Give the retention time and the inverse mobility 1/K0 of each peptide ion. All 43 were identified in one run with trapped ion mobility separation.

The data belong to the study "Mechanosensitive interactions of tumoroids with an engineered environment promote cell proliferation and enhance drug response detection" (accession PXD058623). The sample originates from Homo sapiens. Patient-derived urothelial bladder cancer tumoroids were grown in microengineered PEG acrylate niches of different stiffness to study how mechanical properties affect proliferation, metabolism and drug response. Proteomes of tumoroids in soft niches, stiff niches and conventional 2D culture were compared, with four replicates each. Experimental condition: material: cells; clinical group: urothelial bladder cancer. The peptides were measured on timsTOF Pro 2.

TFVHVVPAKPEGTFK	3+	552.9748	18.6	0.830
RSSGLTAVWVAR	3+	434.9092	23.8	0.761
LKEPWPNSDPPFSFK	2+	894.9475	32.1	1.096
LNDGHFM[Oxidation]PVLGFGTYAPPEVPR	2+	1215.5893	35.0	1.234
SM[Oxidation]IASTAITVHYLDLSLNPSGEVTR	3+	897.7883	36.2	1.088
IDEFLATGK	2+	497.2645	22.1	0.797
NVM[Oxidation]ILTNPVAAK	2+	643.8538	25.1	0.910
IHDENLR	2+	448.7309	6.5	0.790
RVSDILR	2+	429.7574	12.7	0.781
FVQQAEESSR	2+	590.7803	8.1	0.859
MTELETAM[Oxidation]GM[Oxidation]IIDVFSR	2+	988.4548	39.4	1.134
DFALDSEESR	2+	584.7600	19.7	0.862
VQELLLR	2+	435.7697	23.6	0.770
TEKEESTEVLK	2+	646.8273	8.5	0.923
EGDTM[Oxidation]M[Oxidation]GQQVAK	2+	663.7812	5.8	0.904
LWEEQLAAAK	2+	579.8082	24.9	0.914
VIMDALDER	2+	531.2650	23.3	0.832
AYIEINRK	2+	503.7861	11.2	0.826
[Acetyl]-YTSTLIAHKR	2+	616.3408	38.1	0.892
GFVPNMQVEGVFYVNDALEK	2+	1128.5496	40.3	1.210
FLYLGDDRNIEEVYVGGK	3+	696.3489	33.4	0.861
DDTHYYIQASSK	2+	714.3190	13.5	0.950
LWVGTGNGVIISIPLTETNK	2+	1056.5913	41.0	1.199
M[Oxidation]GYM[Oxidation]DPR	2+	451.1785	7.4	0.780
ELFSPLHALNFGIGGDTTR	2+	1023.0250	38.9	1.155
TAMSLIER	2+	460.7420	18.8	0.776
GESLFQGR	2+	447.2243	16.9	0.774
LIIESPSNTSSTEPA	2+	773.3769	25.2	0.980
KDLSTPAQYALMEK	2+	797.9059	22.9	1.014
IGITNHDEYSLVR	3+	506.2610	22.1	0.780
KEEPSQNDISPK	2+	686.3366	7.2	0.931
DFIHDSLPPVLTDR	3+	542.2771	35.7	0.799
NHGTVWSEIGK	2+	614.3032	18.7	0.883
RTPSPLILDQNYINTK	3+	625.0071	28.7	0.911
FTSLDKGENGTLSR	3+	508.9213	13.2	0.761
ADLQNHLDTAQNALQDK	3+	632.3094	19.1	0.824
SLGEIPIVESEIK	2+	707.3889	34.3	0.991
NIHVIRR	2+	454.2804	6.9	0.755
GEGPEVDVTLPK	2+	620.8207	25.2	0.882
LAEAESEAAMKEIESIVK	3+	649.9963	37.7	0.911
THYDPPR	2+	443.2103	6.5	0.803
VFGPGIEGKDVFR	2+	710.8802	26.4	0.989
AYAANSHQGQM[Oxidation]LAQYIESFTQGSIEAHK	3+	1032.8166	36.8	1.207